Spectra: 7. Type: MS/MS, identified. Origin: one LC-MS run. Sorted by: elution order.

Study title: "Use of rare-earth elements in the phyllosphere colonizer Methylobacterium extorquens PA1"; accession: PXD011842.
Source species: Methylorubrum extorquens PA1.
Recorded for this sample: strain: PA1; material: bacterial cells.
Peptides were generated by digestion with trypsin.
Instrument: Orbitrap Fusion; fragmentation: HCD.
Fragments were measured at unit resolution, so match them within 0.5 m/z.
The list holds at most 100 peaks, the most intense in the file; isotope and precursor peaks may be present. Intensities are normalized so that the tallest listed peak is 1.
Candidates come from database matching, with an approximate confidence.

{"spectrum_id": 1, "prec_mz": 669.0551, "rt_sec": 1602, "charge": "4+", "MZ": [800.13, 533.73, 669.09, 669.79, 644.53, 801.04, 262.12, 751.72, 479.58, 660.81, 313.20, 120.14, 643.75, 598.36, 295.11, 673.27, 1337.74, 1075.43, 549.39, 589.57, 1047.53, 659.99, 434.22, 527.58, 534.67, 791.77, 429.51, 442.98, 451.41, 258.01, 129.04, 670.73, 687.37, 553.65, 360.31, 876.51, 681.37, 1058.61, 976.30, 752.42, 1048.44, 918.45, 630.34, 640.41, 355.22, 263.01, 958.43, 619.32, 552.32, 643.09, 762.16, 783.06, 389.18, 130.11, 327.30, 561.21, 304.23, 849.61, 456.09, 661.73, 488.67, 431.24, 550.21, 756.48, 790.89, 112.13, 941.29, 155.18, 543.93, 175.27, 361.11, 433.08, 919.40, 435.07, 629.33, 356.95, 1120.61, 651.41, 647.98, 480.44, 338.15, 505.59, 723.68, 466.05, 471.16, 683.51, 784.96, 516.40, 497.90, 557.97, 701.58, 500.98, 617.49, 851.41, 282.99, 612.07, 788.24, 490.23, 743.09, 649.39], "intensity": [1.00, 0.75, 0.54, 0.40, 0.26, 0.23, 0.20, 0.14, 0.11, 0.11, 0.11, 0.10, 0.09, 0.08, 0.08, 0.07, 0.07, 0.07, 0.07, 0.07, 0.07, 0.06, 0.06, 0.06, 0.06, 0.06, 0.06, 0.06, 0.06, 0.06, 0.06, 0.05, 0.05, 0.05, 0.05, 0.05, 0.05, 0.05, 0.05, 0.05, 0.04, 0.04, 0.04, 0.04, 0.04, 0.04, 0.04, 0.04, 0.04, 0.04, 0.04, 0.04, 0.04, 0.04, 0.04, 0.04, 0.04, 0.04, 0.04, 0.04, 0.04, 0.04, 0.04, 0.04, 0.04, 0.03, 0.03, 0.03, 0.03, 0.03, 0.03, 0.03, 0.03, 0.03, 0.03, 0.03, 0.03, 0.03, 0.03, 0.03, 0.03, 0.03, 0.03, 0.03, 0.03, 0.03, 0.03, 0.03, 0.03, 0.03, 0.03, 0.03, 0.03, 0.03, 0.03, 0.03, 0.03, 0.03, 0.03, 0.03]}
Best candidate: AGEMGGGSGNTGVPGASPAAEGNKNQDSR
Match confidence: confident, 99%
Precursor error: +2.5 ppm
Matched intensity: 32%
Peak labels: 129.04 (b2); 258.01 (b3); 262.12 (y2); 389.18 (b4); 533.73 (y16+++); 643.75 (y12++); 751.72 (y15++); 800.13 (y16++); 918.45 (y8); 976.30 (b12); 1075.43 (b13)

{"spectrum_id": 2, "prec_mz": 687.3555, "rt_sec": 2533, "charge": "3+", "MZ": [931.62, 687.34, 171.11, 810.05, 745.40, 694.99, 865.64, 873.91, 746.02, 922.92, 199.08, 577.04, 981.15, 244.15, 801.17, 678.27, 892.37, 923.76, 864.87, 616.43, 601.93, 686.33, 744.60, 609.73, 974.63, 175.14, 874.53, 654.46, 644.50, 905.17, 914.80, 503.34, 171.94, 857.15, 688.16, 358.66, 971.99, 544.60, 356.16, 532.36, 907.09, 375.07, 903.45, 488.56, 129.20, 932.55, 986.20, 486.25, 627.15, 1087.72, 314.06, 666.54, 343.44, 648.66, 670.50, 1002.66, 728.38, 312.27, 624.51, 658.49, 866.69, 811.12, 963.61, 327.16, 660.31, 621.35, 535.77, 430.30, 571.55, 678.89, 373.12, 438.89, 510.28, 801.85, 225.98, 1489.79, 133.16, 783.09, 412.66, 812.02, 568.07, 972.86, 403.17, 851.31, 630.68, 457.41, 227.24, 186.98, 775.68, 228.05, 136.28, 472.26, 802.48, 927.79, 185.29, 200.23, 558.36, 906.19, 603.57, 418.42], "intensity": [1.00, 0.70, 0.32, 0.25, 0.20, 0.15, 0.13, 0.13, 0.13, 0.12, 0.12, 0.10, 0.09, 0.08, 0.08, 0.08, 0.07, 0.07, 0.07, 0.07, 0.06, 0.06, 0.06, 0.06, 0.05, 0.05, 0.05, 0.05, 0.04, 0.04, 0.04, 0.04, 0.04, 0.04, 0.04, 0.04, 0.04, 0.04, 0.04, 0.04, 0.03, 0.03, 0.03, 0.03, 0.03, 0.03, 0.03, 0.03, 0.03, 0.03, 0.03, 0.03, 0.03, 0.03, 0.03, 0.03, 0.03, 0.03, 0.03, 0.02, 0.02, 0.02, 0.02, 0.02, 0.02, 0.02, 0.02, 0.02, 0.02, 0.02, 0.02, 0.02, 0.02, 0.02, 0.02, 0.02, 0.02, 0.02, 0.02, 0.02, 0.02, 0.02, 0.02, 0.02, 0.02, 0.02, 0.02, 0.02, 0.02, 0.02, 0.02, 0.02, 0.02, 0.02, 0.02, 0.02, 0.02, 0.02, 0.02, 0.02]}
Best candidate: VVDQETGEDLTEKLKAER
Match confidence: confident, 99%
Precursor error: +0.7 ppm
Matched intensity: 47%
Peak labels: 171.11 (a2); 175.14 (y1); 199.08 (b2); 503.34 (y4); 544.60 (y9++); 577.04 (y15-H2O+++); 601.93 (y10++); 616.43 (y5); 666.54 (y11++); 694.99 (y12++); 744.60 (y6); 745.40 (y13++); 810.05 (y14++); 873.91 (y15++); 922.92 (y16-H2O++ or y16-NH3++); 931.62 (y16++); 974.63 (y8); 981.15 (y17++); 1087.72 (y9); 1489.79 (y13)

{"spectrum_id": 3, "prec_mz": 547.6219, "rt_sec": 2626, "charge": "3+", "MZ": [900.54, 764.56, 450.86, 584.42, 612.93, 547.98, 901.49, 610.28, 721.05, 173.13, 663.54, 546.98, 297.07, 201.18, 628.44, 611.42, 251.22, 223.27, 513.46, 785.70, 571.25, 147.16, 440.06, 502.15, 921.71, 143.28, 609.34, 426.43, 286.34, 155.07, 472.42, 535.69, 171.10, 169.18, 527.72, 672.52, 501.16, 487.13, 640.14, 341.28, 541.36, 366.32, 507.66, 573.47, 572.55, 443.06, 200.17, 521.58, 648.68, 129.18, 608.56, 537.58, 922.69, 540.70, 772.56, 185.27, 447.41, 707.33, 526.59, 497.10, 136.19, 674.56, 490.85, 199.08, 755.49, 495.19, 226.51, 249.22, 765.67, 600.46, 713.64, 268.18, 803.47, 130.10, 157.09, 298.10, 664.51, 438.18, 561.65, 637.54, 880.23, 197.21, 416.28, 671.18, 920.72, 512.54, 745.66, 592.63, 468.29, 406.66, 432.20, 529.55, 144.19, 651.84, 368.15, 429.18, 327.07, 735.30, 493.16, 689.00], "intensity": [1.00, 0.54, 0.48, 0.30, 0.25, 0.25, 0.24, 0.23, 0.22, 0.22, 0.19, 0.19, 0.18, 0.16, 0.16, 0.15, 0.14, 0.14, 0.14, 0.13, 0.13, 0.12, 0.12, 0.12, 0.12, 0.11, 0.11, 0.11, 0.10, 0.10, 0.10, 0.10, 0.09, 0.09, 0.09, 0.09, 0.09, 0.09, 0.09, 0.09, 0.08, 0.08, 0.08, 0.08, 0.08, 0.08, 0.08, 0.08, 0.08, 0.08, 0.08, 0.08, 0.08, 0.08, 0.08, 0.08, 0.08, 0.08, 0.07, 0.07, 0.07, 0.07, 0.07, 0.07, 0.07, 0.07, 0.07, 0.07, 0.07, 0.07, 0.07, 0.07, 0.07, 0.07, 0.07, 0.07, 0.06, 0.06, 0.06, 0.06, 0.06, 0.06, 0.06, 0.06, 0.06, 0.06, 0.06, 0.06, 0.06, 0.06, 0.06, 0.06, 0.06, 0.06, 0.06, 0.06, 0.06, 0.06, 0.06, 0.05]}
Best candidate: ISDTGPGIPEELREK
Match confidence: confident, 99%
Precursor error: +1.3 ppm
Matched intensity: 37%
Peak labels: 129.18 (y1-H2O); 147.16 (y1); 173.13 (a2); 201.18 (b2); 450.86 (y7++); 507.66 (y8++); 571.25 (b6); 584.42 (y10++); 612.93 (y11++); 628.44 (b7); 663.54 (y12++); 721.05 (y13++); 764.56 (y14++); 803.47 (y6); 900.54 (y7); 901.49 (y7 iso1)

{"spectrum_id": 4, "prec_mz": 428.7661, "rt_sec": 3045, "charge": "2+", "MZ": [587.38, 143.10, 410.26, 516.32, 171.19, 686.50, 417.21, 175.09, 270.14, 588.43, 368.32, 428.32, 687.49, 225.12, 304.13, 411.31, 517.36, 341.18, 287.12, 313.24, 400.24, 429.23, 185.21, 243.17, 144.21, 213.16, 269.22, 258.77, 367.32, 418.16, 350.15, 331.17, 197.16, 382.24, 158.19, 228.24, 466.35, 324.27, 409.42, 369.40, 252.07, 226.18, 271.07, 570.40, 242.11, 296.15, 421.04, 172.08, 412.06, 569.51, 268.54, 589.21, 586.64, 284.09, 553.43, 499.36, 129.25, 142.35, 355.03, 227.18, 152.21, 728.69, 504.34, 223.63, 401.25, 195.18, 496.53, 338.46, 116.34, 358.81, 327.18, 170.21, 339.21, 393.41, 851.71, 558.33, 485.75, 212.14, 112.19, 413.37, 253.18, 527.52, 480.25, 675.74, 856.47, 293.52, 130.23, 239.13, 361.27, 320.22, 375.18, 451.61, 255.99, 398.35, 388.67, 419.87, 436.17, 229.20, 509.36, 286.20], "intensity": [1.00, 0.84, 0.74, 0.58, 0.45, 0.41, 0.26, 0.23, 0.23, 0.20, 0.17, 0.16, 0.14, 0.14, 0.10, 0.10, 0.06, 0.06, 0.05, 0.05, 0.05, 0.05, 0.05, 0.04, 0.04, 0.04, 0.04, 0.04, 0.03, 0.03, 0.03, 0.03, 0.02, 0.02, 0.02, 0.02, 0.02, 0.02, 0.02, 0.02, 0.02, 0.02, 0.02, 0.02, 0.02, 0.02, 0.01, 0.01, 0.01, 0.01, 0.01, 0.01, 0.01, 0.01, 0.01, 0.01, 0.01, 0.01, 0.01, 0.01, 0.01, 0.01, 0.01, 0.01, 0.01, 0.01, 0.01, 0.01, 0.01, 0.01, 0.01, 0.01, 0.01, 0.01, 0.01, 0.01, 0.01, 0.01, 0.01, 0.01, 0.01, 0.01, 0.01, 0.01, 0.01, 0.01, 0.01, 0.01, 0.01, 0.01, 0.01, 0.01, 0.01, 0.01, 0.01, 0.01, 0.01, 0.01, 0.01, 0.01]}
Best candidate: GLVAVLER
Match confidence: confident, 99%
Precursor error: -0.2 ppm
Matched intensity: 66%
Peak labels: 143.10 (a2); 158.19 (y1-NH3); 171.19 (b2); 175.09 (y1); 258.77 (y4++); 270.14 (b3); 287.12 (y2-NH3); 304.13 (y2); 313.24 (a4); 341.18 (b4); 417.21 (y3); 418.16 (y3 iso1); 516.32 (y4); 517.36 (y4 iso1); 587.38 (y5); 588.43 (y5 iso1); 686.50 (y6); 687.49 (y6 iso1)

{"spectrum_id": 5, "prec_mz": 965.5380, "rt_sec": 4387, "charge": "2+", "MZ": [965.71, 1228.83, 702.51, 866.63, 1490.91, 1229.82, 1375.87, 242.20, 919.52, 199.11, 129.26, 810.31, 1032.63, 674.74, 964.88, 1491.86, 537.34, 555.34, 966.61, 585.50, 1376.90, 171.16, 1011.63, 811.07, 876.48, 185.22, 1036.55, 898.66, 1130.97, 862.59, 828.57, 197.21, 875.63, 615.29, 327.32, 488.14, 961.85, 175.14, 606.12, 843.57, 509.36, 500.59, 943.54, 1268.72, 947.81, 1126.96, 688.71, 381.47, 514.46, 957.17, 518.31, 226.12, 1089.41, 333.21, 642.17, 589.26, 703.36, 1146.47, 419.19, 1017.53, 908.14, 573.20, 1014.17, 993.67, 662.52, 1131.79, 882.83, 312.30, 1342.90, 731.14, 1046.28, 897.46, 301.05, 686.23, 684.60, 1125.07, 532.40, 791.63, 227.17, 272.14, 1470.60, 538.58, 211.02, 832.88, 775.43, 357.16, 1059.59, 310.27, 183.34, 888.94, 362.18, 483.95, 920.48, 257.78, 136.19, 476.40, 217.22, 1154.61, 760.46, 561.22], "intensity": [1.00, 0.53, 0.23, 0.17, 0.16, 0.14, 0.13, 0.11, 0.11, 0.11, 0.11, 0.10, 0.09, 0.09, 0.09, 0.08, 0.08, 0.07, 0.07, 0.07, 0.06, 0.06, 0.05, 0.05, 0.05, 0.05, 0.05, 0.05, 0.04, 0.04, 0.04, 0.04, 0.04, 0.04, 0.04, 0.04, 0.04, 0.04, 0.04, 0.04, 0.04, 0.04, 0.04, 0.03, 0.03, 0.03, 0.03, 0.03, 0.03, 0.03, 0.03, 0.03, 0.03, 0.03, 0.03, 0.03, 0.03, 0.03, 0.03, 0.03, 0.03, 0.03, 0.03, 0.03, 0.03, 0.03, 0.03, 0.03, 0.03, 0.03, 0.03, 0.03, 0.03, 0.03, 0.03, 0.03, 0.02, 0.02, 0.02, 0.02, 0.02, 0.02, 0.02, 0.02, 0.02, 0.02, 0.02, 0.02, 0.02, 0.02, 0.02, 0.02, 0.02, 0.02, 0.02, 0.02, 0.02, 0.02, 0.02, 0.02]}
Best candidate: VVLKDFPVLGAESLEASR
Match confidence: confident, 99%
Precursor error: +2.2 ppm
Matched intensity: 42%
Peak labels: 171.16 (a2); 175.14 (y1); 199.11 (b2); 312.30 (b3); 333.21 (y3); 537.34 (b5-H2O); 555.34 (b5); 662.52 (y6); 684.60 (b6-H2O); 702.51 (b6); 703.36 (b6 iso1); 791.63 (y7); 810.31 (y15++); 862.59 (y8); 866.63 (y16++); 898.66 (b8); 919.52 (y9); 920.48 (y9 iso1); 993.67 (b9-H2O); 1011.63 (b9); 1032.63 (y10); 1228.83 (y12); 1229.82 (y12 iso1); 1268.72 (b12); 1375.87 (y13); 1376.90 (y13 iso1); 1490.91 (y14); 1491.86 (y14 iso1)

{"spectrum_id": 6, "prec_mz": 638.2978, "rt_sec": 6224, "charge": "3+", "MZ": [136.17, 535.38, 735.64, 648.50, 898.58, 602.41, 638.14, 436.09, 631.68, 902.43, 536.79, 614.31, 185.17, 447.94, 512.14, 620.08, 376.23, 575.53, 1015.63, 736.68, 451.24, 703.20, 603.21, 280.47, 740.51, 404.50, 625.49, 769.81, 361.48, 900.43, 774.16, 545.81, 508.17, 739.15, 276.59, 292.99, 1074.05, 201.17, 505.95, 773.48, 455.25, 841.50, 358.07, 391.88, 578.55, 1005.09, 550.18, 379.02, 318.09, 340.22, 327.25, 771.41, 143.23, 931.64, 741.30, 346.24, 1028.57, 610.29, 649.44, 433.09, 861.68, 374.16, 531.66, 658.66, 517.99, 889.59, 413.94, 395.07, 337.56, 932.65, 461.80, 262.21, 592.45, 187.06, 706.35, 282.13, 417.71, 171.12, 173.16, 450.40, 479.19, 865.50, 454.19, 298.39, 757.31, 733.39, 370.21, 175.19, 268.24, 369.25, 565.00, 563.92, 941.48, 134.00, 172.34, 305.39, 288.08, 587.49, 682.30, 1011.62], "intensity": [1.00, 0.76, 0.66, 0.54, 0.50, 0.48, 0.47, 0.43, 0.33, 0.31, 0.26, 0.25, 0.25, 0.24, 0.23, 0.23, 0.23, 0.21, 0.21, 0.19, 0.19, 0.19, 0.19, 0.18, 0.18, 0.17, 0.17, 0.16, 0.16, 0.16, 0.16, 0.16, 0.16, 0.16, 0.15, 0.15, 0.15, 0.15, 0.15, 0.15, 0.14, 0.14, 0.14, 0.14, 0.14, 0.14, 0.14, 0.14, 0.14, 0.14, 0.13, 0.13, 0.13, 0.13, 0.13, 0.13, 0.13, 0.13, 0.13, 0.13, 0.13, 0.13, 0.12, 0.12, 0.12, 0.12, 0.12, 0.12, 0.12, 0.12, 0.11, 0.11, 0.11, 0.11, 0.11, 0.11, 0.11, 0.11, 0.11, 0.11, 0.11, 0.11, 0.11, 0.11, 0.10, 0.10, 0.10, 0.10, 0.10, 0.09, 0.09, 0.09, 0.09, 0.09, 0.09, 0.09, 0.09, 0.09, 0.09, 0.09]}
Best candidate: YEEDMAYLYSLVNFR
Match confidence: confident, 99%
Precursor error: +0.1 ppm
Matched intensity: 27%
Peak labels: 136.17 (imm. Y); 175.19 (y1); 436.09 (y3); 535.38 (y4); 648.50 (y5); 649.44 (y5 iso1); 735.64 (y6); 736.68 (y6 iso1); 898.58 (y7); 902.43 (b7); 1011.62 (y8); 1015.63 (b8)

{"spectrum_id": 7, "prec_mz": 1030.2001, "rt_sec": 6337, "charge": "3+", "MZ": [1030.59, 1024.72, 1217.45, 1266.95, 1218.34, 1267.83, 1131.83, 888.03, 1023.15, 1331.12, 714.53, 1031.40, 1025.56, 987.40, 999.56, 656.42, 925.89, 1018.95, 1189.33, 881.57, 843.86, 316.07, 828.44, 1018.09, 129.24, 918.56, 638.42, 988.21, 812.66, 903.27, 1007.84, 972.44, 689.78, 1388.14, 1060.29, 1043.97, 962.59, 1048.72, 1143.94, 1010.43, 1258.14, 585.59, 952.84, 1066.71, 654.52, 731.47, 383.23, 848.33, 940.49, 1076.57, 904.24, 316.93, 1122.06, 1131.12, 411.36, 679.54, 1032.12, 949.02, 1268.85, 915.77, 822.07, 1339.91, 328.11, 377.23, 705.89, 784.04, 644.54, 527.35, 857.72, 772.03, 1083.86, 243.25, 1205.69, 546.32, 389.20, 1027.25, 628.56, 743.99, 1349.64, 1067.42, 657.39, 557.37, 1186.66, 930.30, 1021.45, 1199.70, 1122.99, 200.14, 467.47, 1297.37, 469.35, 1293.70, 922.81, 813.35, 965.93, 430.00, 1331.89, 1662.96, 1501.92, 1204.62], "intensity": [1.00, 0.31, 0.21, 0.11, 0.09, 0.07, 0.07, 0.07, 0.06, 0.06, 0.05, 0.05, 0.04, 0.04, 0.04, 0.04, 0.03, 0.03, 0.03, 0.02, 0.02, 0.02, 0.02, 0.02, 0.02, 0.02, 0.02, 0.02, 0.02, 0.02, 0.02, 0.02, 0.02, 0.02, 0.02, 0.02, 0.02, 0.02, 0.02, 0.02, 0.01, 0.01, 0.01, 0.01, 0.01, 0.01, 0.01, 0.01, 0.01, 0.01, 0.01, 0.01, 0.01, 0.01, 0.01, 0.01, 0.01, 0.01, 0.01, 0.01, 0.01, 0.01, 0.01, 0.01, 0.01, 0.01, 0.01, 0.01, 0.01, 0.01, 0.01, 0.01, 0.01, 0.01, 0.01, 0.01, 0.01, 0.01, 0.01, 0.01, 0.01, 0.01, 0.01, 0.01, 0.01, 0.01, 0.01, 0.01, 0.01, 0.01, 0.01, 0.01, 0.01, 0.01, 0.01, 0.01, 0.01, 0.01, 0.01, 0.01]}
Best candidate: EGELKVGDEVEVYVDRIENALGEAVISR
Match confidence: confident, 99%
Precursor error: +2.0 ppm
Matched intensity: 18%
Peak labels: 316.07 (b3); 527.35 (y5-H2O); 557.37 (b5); 656.42 (b6); 657.39 (b6 iso1); 731.47 (y7); 772.03 (y14++); 828.44 (b8); 881.57 (y24-H2O+++); 940.49 (b9-NH3); 987.40 (y27+++); 1066.71 (y19++); 1131.12 (y20++); 1217.45 (y22++); 1266.95 (y23++); 1331.12 (y24++)